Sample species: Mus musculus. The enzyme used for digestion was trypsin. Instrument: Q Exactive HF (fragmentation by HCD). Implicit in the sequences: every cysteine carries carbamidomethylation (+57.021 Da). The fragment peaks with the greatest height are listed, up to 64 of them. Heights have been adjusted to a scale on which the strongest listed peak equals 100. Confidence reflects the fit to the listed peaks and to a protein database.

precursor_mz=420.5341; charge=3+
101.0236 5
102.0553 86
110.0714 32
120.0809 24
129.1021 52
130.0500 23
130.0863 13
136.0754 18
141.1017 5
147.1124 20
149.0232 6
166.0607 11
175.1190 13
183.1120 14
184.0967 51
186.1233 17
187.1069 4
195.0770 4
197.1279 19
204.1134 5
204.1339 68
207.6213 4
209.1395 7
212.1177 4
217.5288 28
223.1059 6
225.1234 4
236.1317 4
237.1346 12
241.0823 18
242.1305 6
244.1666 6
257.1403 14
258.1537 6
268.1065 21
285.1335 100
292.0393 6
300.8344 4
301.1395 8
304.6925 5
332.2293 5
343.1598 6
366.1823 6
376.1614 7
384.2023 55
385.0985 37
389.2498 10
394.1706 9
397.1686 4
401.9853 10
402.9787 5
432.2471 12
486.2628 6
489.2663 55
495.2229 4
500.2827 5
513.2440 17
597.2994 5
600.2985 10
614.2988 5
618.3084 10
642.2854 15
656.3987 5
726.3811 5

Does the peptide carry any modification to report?
Yes, as follows: succinylation on K8.

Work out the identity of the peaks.
285.1335 is b2, 102.0553 is imm. E, 204.1339 is y2, 384.2023 is b3, 489.2663 is y4, 129.1021 is y1-H2O, 110.0714 is imm. H, 120.0809 is imm. F, 147.1124 is y1, 186.1233 is y2-H2O, 513.2440 is b4, 642.2854 is b5, 257.1403 is a2, 130.0863 is y1-NH3, 432.2471 is y3, 237.1346 is int(HV), 618.3084 is y5, 600.2985 is y5-H2O, 209.1395 is int(HV-CO), 343.1598 is int(GK(+100.02)G), 187.1069 is y2-NH3

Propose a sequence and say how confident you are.
#1 FHVEEEGK(+100.02)GK: 0.99

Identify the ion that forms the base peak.
The ion b2 accounts for m/z 285.1335: the first 2 residues (FH), charge 1+.